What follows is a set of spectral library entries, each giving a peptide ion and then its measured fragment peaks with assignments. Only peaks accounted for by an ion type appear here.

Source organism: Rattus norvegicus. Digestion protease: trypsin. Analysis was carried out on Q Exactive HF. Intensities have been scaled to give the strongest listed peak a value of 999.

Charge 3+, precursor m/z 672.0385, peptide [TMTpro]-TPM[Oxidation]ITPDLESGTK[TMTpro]
    pk 451.320 999 "y1"
    pk 609.390 914 "y3"
    pk 696.417 522 "y4"
    pk 864.481 385 "b5"
    pk 305.214 371 "whole tag"
    pk 406.262 333 "b1"
    pk 650.349 329 "b3"
    pk 763.432 180 "b4"
    pk 1150.628 176 "y8"
    pk 825.466 135 "y5"
    pk 586.350 105 "b3-CH4SO"
    pk 552.368 105 "y2"
    pk 326.169 100 "int. PDL"
    pk 800.487 83 "b5-CH4SO"
    pk 591.378 72 "y3-H2O"
Estimated confidence: 99%

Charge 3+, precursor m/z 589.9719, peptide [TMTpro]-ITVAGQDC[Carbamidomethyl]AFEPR
    pk 618.414 999 "b3"
    pk 272.172 991 "y2"
    pk 519.346 906 "b2"
    pk 689.452 620 "b4"
    pk 779.350 578 "y6"
    pk 894.377 576 "y7"
    pk 418.298 489 "b1"
    pk 619.320 448 "y5"
    pk 548.283 442 "y4"
    pk 501.335 423 "b2-H2O"
    pk 120.081 335 "imm F"
    pk 600.404 283 "b3-H2O"
    pk 746.473 252 "b5"
    pk 255.145 235 "y2-NH3"
    pk 1079.458 198 "y9"
    pk 175.119 191 "y1"
    pk 305.214 146 "whole tag"
    pk 186.087 138 "int. GQ"
    pk 390.303 136 "a1"
    pk 401.214 134 "y3"
    pk 1062.432 90 "y9-NH3"
    pk 301.114 87 "int. GQD"
    pk 1005.410 82 "y8-NH3"
    pk 1150.494 78 "y10"
    pk 989.559 76 "b7"
    pk 1022.433 70 "y8"
    pk 158.092 58 "y1-NH3"
    pk 244.093 54 "int. QD"
    pk 372.151 52 "int. AGQD"
    pk 347.102 51 "int. DC[Carbamidomethyl]A"
    pk 874.532 45 "b6"
    pk 1004.425 45 "y8-H2O"
    pk 257.124 44 "int. AGQ"
    pk 232.075 41 "int. C[Carbamidomethyl]A"
    pk 876.361 39 "y7-H2O"
    pk 379.143 38 "int. C[Carbamidomethyl]AF"
    pk 661.458 37 "a4"
    pk 204.080 37 "int. C[Carbamidomethyl]A-CO"
Estimated confidence: 99%

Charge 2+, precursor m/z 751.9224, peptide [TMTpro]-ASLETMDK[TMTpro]
    pk 1502.838 999 "precursor"
    pk 451.320 221 "y1"
    pk 1052.525 213 "b7"
    pk 705.410 176 "b4"
    pk 798.435 147 "y4"
    pk 376.251 138 "b1"
    pk 806.457 115 "b5"
    pk 1127.593 104 "y7"
    pk 463.283 98 "b2"
    pk 566.347 92 "y2"
    pk 927.477 86 "y5"
    pk 305.214 82 "whole tag"
    pk 697.387 79 "y3"
    pk 576.367 75 "b3"
    pk 937.498 56 "b6"
    pk 348.257 48 "a1"
    pk 548.372 42 "a3"
    pk 1040.564 42 "y6"
    pk 919.486 28 "b6-H2O"
    pk 788.446 22 "b5-H2O"
    pk 677.415 22 "a4"
    pk 558.357 17 "b3-H2O"
    pk 778.462 12 "a5"
Estimated confidence: 99%

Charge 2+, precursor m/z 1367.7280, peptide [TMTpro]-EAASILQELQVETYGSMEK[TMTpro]
    pk 1146.632 999 "b8"
    pk 776.447 931 "b5"
    pk 889.531 917 "b6"
    pk 855.456 849 "y5"
    pk 1248.610 798 "y8"
    pk 663.363 778 "b4"
    pk 451.320 752 "y1"
    pk 1119.567 645 "y7"
    pk 1017.590 607 "b7"
    pk 1259.716 568 "b9"
    pk 1387.776 555 "b10"
    pk 576.331 516 "b3"
    pk 1018.518 505 "y6"
    pk 1347.679 466 "y9"
    pk 434.257 464 "b1"
    pk 758.437 364 "b5-H2O"
    pk 505.294 347 "b2"
    pk 1475.736 347 "y10"
    pk 1358.731 344 "precursor-H2O 2+"
    pk 1486.844 331 "b11"
    pk 580.362 306 "y2"
    pk 711.403 305 "y3"
    pk 798.435 291 "y4"
    pk 1588.821 276 "y11"
    pk 305.214 243 "whole tag"
    pk 1828.894 232 "y13-NH3"
    pk 1615.886 209 "b12"
    pk 748.452 205 "a5"
    pk 1717.862 183 "y12"
    pk 645.353 144 "b4-H2O"
    pk 1230.599 136 "y8-H2O"
    pk 1959.005 125 "y14"
    pk 1845.921 120 "y13"
    pk 1458.707 104 "y10-NH3"
    pk 1359.779 74 "a10"
Estimated confidence: 99%